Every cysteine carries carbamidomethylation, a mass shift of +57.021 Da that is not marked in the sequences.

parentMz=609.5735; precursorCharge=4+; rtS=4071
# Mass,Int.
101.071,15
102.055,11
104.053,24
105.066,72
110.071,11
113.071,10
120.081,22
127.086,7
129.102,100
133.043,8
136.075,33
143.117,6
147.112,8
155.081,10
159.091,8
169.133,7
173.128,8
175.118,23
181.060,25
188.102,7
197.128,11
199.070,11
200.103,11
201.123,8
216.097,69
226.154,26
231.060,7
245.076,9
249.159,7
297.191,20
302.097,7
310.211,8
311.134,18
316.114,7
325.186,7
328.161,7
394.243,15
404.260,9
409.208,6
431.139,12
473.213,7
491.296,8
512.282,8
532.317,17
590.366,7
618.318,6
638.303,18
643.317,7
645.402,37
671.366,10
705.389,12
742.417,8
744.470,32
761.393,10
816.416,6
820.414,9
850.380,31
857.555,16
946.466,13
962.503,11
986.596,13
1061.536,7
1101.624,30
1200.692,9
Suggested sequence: SQPKAPPVDDAEVDELVLQTKR
Posterior probability: 99%
Modified residues: none | Calculated monoisotopic mass: 2434.2704 Da | Bond coverage: 11 of 21 | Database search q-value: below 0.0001 | Source protein: Tyrosine-protein kinase BAZ1B (BAZ1B, Q9UIG0) | Species: Homo sapiens | Precursor neutral mass: 2434.265 Da | Residues the ladder does not order: S1-Q2, P3-A5, P6-E12, T20-K21
Peak labels:
175.118 y1+
404.260 y3+
532.317 y4+
645.402 y5+
744.470 y6+
857.555 y7+
986.596 y8+
1101.624 y9+
1200.692 y10+
962.503 y17++
216.097 b2+
512.282 b5+
199.070 b2-NH3+
188.102 a2+
297.191 int(PKA)
302.097 int(DDA)
316.114 int(DAE)
394.243 int(PKAP)
409.208 int(PPVD)
431.139 int(DDAE)
491.296 int(PKAPP)
590.366 int(PKAPPV)
101.071 Imm-Q
102.055 Imm-E

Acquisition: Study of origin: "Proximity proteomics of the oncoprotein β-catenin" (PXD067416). The sample was taken from Homo sapiens. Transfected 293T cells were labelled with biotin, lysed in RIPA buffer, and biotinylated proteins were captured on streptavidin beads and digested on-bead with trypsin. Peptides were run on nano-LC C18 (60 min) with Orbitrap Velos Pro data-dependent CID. Sample details: strain: HEK293T; material: cells, streptavidin pull-down of biotinylated proteins; treatment: biotin; dose: 500 µM biotin; time: 3 h biotin labelling; medium: DMEM with 10% fetal bovine serum. Digested with trypsin. Mass spectrometer: LTQ Orbitrap Velos. Fragmentation method: HCD.